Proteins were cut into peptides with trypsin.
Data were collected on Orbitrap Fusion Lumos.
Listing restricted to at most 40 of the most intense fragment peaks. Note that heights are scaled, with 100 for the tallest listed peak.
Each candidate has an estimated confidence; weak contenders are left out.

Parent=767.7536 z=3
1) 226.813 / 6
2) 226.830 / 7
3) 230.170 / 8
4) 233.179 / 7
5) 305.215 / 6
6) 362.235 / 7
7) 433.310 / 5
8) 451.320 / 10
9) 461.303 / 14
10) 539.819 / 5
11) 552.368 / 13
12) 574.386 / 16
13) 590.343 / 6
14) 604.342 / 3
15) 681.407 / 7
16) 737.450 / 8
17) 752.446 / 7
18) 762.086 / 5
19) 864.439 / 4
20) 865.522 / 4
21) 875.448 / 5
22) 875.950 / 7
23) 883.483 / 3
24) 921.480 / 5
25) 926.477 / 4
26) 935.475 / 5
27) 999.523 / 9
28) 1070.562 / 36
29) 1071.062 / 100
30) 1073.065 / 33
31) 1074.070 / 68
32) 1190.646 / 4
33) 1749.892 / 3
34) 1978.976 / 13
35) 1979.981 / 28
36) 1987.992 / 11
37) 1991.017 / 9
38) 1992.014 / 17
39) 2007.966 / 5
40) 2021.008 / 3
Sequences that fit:
1. (+304.21)-GVIYQGREPNMAETK(+304.21): 99%
PTMs: a TMTpro tag on the N-terminus and a TMTpro tag on K15 | Formula: C88[13C]14H167N23[15N]4O30S | Calculated monoisotopic mass: 2300.2444 Da | Bonds covered: 11 of 14 | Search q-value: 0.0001 | Observed mass: 2300.239 Da | Order not fixed by the main ion series: Q5-R7, P9-N10
Fragment annotation:
305.215  whole tag
362.235  b(1)
433.310  a(2)
451.320  y(1)
461.303  b(2)
539.819  b(7)++
552.368  y(2)
574.386  b(3)
604.342  b(8)++
681.407  y(3)
737.450  b(4)
752.446  y(4)
762.086  parent-NH3+++
864.439  y(12)++
875.448  b(13)++
875.950  b(13)++ isotope
883.483  y(5)
1190.646  b(8)-NH3
1749.892  b(13)